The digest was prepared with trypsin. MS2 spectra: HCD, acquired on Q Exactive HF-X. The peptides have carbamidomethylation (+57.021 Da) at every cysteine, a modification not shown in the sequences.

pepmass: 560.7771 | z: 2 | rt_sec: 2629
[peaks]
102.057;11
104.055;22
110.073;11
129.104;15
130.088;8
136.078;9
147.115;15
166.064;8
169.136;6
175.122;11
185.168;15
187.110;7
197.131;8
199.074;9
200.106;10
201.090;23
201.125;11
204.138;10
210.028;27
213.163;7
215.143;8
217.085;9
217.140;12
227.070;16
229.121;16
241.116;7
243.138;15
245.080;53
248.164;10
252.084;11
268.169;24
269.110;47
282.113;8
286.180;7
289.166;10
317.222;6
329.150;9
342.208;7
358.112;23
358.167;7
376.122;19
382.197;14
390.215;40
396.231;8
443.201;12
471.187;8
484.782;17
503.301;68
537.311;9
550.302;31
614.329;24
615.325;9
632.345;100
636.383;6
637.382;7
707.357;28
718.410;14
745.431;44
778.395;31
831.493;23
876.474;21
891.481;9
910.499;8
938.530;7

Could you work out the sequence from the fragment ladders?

The 2+ precursor ion, m/z 560.7771, has neutral mass 1119.540 Da.

y ions, from the C-terminus, starting at water plus a proton (19.018):
y1 175.122: +156.104 = R
y2 289.166: +114.044 = N
y3 390.215: +101.049 = T
y4 503.301: +113.086 = L/I
y5 632.345: +129.044 = E
y6 745.431: +113.086 = L/I
y7 876.474: +131.043 = M
Last y ion to MH+: 244.07 = a gap consistent with D + E, or M(+15.99) + P

Stepping through the b ions from the N-terminus, beginning from a proton (1.007):
b2 245.080: +244.073 = a gap consistent with D + E, or M(+15.99) + P
b3 376.122: +131.042 = M

Partial sequence: {244.073}MLELTNR. L stands for leucine or isoleucine, which have the same mass.

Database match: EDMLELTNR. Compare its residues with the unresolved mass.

244.073 = ED (calculated 244.070)
Whole peptide: calculated 1119.523 Da, measured 1119.540.

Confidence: confident, 99%
Explained peaks: a1 = 102.06, imm M = 104.06, y1 = 175.12, int. LT-H2O = 197.13, int. LT = 215.14, a2 = 217.09, b2-H2O = 227.07, int. LE = 243.14, b2 = 245.08, y2 = 289.17, b3-H2O = 358.11, b3 = 376.12, y3 = 390.22, y4 = 503.30, y5-H2O = 614.33, y5-NH3 = 615.33, y5 = 632.35, y6 = 745.43, y7 = 876.47
Likely also present: LDIASSNFPR [z=2] - b2 = 229.12, b3 = 342.21, y6 = 707.36, y7 = 778.40, y8 = 891.48